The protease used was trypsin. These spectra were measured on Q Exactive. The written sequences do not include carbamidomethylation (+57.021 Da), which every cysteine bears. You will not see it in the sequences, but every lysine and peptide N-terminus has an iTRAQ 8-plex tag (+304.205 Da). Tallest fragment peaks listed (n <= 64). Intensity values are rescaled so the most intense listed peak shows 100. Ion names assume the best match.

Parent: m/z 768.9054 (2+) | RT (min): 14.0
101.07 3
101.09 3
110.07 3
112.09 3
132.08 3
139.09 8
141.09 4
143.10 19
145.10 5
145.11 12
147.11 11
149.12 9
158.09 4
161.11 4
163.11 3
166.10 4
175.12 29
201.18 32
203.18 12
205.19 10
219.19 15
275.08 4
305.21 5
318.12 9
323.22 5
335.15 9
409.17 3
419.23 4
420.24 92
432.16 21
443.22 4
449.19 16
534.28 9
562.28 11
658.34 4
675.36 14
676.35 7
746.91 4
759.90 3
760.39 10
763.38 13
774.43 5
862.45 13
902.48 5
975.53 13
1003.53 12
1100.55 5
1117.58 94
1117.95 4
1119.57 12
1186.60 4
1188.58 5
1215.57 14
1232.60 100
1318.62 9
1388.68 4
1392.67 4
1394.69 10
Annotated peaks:
- immonium Q, 101.07
- immonium R-NH3, 112.09
- y1-NH3, 158.09
- y1, 175.12
- int(NC), 275.08
- intact tag, 305.21
- y2-NH3, 318.12
- y2, 335.15
- b1, 420.24
- y3-NH3, 432.16
- int(NTQV), 443.22
- y3, 449.19
- b2, 534.28
- y4, 562.28
- y5-NH3, 658.34
- y5, 675.36
- p-H2O^2, 759.90
- p-NH3^2, 760.39
- b4, 763.38
- y6, 774.43
- b5, 862.45
- y7, 902.48
- b6, 975.53
- y8, 1003.53
- y9-NH3, 1100.55
- y9, 1117.58
ID: N[Deamidated]NTQVLINCR (confidence 99%)
Mods: deamidation on N1
Error: -4.6 ppm
Bonds covered: 9 of 9
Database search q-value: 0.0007
Measured neutral mass: 1535.796 Da